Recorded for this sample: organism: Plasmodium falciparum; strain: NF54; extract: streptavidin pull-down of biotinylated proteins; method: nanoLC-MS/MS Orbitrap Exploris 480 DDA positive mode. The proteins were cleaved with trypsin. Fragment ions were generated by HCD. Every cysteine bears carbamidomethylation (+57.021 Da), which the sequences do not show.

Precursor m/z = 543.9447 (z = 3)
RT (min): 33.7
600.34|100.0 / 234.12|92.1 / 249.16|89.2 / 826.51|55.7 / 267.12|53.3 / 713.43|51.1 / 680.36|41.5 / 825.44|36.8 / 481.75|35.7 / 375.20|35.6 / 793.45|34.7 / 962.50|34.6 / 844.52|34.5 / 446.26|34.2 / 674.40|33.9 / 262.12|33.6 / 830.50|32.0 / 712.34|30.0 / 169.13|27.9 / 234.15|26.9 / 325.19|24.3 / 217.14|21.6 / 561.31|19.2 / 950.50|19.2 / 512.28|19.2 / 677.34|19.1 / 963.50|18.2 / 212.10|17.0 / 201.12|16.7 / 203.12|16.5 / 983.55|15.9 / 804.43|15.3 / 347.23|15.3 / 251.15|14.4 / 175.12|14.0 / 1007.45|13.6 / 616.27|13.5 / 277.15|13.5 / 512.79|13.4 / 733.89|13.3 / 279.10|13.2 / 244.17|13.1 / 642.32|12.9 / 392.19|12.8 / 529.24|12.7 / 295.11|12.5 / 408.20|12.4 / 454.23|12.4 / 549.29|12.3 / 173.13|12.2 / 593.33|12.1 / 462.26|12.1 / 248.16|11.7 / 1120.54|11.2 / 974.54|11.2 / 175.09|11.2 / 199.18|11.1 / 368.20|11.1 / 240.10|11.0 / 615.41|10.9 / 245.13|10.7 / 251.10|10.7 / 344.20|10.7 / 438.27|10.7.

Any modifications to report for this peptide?
No, none to report.

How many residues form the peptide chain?
13 amino acid residues.

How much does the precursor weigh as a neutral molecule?
Computed: 1628.812 Da. Method: (m/z − 1.00728) × 3.

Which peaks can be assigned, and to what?
y2 +SK (234.15) | y3 +I (347.23) | y4 +D (462.26) | y5 +S (549.29) | y6 +Y (712.34) | y7 +L (825.44) | y8 +H (962.50) | y8^2 (481.75) | y11^2 +DYI (677.34) | y12^2 +L (733.89) | b2 +YL (277.15) | b3 +D (392.19) | a2 (249.16) | int. DYIH (529.24)

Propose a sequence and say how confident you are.
- YLDYIHLYSDISK (firm)
Looks chimeric with: NFLLPNIEK, 2+, precursor 544.31. Ions: b2 (262.12) | b3 (375.20) | y5 (600.34) | y6 (713.43) | y7 (826.51)